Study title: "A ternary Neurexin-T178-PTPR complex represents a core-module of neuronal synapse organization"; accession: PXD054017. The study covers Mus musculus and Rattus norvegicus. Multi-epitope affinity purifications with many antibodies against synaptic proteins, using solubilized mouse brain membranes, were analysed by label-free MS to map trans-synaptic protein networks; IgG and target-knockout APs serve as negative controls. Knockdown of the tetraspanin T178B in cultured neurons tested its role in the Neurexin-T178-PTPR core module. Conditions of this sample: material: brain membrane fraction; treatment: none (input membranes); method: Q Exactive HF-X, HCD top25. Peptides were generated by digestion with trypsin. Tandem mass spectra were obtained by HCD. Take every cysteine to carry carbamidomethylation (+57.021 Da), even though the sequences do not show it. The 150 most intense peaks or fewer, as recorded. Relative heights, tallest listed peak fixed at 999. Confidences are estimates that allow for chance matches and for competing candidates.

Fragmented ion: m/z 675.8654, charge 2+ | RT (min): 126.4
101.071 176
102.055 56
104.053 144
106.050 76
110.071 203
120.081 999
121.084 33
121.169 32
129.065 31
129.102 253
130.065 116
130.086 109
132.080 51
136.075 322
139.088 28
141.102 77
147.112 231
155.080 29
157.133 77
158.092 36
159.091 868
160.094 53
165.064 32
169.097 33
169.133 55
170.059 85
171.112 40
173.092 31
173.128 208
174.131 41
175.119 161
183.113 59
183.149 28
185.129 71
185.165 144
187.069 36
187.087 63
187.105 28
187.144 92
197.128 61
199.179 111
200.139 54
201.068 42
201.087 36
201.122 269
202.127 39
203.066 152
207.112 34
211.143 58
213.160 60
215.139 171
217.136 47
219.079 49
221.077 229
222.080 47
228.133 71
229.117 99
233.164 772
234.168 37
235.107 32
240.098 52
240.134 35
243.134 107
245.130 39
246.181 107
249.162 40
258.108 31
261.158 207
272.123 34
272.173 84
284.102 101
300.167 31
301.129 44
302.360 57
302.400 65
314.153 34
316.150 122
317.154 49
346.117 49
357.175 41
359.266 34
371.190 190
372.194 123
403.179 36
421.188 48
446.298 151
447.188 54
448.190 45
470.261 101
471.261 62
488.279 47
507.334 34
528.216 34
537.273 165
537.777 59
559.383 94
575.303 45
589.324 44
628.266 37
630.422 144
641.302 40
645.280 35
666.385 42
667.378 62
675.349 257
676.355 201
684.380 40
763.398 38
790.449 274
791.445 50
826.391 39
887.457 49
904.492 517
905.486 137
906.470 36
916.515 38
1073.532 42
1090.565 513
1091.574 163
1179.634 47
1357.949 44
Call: FLWNCALSIVK - high, 99%
Chemical formula: C64H99N15O15S
Calculated monoisotopic mass: 1349.7166 Da
Backbone bonds with an ion: 9 of 10
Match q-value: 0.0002
Measured neutral mass: 1349.716 Da
Peak labels:
* 147.112 = y(1)
* 246.181 = y(2)
* 359.266 = y(3)
* 446.298 = y(4)
* 559.383 = y(5)
* 630.422 = y(6)
* 790.449 = y(7)
* 904.492 = y(8)
* 1090.565 = y(9)
* 261.158 = b(2)
* 129.102 = y(1)-18
* 130.086 = y(1)-17
* 1073.532 = y(9)-17
* 537.273 = y(9)-17^2
* 233.164 = a(2)
* 157.133 = int. AL-28
* 173.128 = int. LS-28
* 183.113 = int. LS-18
* 185.129 = int. AL
* 185.165 = int. IV-28
* 201.122 = int. LS
* 213.160 = int. IV
* 272.173 = int. LW-28
* 300.167 = int. LW
* 301.129 = int. WN
* 346.117 = int. NCA
* 120.081 = Imm-F
* 159.091 = Imm-W
* 121.084 = Imm-F 13C
* 160.094 = Imm-W 13C
* 174.131 = int. LS-28 13C
* 202.127 = int. LS 13C
* 234.168 = a(2) 13C
* 537.777 = y(9)-17^2 13C
* 791.445 = y(7) 13C
* 905.486 = y(8) 13C
* 1091.574 = y(9) 13C